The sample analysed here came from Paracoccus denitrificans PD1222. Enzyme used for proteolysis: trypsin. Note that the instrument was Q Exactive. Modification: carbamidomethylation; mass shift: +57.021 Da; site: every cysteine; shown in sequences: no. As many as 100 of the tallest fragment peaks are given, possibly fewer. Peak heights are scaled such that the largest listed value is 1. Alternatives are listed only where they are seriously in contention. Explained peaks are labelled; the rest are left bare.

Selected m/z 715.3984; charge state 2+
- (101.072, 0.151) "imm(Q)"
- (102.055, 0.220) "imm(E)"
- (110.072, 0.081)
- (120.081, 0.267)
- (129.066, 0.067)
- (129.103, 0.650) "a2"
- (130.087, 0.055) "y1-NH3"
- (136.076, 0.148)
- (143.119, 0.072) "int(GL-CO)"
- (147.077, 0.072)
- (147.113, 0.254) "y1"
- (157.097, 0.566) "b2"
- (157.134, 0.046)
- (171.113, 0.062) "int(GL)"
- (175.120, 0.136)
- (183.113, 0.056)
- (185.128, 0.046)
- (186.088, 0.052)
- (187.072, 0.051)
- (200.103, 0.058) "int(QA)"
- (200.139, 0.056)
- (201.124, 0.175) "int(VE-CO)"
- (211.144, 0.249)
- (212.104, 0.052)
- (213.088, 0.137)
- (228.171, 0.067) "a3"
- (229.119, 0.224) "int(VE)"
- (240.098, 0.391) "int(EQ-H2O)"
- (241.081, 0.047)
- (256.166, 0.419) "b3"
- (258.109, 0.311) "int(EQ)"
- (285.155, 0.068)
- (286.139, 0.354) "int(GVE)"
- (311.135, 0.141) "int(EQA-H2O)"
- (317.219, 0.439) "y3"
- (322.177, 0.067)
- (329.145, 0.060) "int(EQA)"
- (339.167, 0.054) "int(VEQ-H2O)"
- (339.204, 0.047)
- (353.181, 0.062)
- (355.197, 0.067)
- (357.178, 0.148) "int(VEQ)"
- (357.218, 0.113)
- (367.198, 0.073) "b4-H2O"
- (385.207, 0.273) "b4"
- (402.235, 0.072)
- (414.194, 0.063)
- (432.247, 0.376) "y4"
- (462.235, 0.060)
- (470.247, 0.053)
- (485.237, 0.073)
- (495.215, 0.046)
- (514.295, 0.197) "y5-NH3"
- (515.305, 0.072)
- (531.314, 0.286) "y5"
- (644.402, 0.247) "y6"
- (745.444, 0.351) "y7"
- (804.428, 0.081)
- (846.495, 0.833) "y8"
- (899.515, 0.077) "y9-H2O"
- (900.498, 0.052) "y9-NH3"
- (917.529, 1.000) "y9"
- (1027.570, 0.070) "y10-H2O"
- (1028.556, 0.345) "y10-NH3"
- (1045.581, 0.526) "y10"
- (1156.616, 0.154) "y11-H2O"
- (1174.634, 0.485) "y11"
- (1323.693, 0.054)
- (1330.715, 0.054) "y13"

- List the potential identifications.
  VGVEQATTLVDGLK (high)